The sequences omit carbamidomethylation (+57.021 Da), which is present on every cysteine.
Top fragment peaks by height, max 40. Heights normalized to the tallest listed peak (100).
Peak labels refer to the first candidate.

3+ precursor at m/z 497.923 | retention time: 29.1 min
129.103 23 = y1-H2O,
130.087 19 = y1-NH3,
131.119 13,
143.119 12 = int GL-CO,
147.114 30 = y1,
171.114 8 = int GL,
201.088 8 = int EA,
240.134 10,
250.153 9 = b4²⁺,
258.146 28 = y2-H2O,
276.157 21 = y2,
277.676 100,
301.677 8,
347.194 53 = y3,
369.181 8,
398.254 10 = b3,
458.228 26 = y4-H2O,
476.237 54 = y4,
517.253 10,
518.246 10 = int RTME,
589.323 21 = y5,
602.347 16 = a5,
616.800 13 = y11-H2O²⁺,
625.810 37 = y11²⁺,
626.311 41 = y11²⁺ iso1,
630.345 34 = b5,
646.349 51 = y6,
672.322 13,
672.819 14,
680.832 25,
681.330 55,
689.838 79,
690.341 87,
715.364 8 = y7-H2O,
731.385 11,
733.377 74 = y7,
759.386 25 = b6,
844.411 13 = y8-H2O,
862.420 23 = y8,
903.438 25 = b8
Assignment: QIRTMESGLEAEK 0.99
Formula: C61H106N18O23S; Backbone bonds with an ion: 11 of 12; Protein match: Ras association domain-containing protein 8 (RASSF8, Q8NHQ8); Species: Homo sapiens; Order not fixed by the main ion series: Q1-I2

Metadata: Sample origin: Homo sapiens. Spectra were acquired by HCD fragmentation.